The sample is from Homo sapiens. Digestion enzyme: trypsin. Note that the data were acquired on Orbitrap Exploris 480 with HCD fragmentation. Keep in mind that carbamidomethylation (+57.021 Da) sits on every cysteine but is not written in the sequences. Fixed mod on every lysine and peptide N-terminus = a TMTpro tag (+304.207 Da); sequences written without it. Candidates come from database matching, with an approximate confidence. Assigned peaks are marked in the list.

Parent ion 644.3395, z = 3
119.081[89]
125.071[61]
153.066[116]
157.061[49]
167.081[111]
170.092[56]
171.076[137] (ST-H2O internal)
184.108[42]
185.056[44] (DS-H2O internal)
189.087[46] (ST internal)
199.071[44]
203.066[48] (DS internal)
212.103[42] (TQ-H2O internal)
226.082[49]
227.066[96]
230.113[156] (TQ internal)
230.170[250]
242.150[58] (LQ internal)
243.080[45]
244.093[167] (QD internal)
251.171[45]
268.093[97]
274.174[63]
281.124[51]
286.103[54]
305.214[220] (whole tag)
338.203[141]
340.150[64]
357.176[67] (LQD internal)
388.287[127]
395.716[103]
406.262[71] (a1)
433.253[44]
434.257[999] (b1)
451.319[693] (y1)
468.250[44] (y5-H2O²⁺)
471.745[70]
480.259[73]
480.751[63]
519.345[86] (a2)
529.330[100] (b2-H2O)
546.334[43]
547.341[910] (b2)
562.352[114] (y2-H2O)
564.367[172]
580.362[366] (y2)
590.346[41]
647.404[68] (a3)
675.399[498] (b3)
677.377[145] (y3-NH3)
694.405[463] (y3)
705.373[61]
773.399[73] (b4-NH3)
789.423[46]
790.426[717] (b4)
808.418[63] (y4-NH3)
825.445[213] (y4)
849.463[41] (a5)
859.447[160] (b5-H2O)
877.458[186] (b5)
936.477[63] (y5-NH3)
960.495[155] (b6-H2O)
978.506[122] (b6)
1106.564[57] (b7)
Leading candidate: ELQDSTQMNEK
Confidence: very strong, 99%
Modified residues: only the fixed ones; Chemical formula: C68[13C]14H137N17[15N]4O29S; Protein: Cullin-2 (CUL2, Q13617); Measured neutral mass: 1929.997 Da; Residues whose order the peaks leave open: none